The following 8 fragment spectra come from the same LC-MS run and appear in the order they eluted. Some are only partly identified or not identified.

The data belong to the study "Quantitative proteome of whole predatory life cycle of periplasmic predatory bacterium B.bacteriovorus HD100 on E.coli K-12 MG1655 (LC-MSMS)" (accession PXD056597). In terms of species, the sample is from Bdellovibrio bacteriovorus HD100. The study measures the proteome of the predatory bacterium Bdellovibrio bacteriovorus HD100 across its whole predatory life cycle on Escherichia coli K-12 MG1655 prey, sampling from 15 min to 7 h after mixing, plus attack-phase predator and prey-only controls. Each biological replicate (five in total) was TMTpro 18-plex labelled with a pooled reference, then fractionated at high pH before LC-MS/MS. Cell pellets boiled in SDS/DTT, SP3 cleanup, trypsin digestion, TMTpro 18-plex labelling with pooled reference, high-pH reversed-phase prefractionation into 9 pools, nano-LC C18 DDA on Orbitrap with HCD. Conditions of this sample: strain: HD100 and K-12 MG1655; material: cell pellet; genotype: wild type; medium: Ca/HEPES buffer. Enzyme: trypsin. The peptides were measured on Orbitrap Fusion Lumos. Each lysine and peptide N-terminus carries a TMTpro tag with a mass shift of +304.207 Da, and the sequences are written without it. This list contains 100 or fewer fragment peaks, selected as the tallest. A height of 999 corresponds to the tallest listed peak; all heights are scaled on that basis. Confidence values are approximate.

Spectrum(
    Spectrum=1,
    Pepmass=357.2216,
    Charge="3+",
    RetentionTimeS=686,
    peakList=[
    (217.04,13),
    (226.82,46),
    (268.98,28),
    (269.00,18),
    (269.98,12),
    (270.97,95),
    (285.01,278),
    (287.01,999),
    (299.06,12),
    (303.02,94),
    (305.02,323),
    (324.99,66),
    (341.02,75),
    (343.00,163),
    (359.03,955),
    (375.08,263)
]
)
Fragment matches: no assignments
Match: no reliable match

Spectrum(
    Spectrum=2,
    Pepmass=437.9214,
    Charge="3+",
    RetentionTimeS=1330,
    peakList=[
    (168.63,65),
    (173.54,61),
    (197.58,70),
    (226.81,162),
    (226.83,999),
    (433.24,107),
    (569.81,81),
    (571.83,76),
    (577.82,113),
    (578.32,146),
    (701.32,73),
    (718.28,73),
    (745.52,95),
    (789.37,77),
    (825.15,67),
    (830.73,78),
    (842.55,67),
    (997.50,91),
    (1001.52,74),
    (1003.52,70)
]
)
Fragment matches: no assignments
Match: not identified

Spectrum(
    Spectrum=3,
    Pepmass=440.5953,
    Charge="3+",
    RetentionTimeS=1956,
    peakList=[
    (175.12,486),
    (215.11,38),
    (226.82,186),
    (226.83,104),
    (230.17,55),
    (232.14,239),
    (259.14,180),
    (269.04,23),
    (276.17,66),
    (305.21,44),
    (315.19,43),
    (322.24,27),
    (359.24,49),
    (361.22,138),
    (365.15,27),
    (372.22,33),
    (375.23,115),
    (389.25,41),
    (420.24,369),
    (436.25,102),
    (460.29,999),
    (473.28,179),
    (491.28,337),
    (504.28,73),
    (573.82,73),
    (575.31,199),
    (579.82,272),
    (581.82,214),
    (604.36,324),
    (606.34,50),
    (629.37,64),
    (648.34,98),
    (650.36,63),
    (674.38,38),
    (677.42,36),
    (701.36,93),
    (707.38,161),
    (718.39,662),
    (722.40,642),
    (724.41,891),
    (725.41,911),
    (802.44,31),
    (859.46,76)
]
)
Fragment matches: 175.12 [y1] | 575.31 [y5] | 473.28 [b6++] | 375.23 [y3] | 859.46 [y8] | 504.28 [y4] | 629.37 [b3-NH3] | 305.21 [intact tag] | 315.19 [b3-NH3++] | 674.38 [y6] | 802.44 [y7]
Match: RGQVAELSR, very likely, 90%
Mods: only the fixed ones | Mass error: -0.1 ppm | Backbone bonds with an ion: 7 of 8 | Protein match: 2-dehydro-3-deoxyphosphooctonate aldolase (kdsA, P61653)

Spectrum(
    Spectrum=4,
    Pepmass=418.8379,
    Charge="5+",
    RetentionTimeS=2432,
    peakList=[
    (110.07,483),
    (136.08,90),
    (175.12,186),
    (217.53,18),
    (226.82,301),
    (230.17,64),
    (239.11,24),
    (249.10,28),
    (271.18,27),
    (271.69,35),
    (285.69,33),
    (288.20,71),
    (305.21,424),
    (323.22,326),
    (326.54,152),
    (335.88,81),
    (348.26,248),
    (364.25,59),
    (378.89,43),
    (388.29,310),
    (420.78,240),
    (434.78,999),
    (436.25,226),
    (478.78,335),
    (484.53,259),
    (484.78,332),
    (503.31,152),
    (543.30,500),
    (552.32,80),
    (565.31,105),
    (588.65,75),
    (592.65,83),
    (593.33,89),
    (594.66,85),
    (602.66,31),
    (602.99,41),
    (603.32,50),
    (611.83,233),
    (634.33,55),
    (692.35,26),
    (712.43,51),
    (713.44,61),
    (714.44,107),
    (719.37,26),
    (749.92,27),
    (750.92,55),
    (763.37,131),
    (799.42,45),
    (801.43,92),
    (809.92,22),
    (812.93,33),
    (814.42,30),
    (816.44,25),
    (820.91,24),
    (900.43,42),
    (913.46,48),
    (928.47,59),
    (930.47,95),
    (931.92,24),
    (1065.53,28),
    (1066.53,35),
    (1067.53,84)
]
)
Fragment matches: no assignments
Match: no confident match

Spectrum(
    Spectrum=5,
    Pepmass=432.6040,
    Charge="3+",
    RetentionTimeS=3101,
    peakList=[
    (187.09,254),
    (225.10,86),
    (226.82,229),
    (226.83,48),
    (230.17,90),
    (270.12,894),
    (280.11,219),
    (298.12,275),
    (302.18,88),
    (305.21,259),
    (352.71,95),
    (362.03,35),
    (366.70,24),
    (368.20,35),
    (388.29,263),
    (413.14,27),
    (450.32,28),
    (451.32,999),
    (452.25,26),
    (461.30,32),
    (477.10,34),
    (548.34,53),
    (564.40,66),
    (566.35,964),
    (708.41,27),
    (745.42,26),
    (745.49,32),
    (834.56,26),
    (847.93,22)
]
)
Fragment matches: no assignments
Match: not identified

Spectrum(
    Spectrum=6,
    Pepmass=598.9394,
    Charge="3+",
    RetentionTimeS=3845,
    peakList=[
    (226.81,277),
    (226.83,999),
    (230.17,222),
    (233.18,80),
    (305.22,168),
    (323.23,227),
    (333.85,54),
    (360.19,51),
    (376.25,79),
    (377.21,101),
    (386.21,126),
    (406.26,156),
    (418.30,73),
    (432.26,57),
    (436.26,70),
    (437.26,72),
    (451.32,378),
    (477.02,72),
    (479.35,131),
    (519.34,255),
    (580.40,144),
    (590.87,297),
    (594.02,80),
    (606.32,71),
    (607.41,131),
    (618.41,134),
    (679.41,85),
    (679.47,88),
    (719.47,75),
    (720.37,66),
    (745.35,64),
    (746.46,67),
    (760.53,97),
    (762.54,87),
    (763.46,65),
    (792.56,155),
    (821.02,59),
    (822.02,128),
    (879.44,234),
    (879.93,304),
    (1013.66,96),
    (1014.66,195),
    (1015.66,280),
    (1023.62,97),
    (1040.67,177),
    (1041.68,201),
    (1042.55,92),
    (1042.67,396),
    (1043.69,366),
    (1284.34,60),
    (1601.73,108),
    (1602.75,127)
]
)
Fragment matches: no assignments
Match: unassigned

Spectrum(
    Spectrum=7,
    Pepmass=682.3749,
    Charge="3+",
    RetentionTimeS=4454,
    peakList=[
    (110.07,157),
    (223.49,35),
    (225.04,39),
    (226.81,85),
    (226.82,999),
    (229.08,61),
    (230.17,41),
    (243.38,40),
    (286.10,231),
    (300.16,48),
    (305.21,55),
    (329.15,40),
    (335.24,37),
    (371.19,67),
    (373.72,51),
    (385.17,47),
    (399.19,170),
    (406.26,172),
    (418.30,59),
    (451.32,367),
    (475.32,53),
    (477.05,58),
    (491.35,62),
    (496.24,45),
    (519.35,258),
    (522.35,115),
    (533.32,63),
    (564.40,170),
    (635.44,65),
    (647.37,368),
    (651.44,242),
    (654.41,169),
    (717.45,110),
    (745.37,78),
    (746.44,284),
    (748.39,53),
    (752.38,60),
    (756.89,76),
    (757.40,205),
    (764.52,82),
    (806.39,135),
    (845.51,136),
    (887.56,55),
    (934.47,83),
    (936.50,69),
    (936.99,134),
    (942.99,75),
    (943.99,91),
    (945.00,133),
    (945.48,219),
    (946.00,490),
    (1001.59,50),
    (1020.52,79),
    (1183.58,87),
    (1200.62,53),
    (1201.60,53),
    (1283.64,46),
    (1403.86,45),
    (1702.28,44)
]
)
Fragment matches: 647.37 [b3] | 746.44 [b4] | 845.51 [b5] | 806.39 [y7-NH3] | 1183.58 [y10-NH3] | 1020.52 [y9-NH3] | 756.89 [y13++] | 936.50 [y8] | 533.32 [b2] | 418.30 [b1] | 305.21 [intact tag] | 1200.62 [y10] | 748.39 [y6-H2O]
Match: LDNVVYTLGYANSRR, very likely, 90%
Mods: only the fixed ones | Mass error: +0.1 ppm | Backbone bonds with an ion: 6 of 14 | Protein match: Small ribosomal subunit protein uS4A (rpsD1, Q6MJ35)

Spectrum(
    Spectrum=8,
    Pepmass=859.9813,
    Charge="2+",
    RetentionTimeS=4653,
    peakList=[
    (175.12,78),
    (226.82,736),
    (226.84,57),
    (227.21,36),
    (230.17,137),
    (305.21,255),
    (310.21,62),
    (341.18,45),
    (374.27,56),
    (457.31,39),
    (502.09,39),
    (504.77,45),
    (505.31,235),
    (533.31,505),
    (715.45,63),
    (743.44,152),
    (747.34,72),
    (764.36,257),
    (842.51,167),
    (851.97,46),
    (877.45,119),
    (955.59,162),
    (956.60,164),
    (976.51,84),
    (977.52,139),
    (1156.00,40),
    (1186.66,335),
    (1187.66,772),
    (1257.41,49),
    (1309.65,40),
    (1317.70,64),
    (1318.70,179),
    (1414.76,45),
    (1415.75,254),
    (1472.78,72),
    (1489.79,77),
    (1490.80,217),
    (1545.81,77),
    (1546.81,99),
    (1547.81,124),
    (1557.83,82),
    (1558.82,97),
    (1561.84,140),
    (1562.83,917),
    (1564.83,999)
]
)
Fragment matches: no assignments
Match: not identified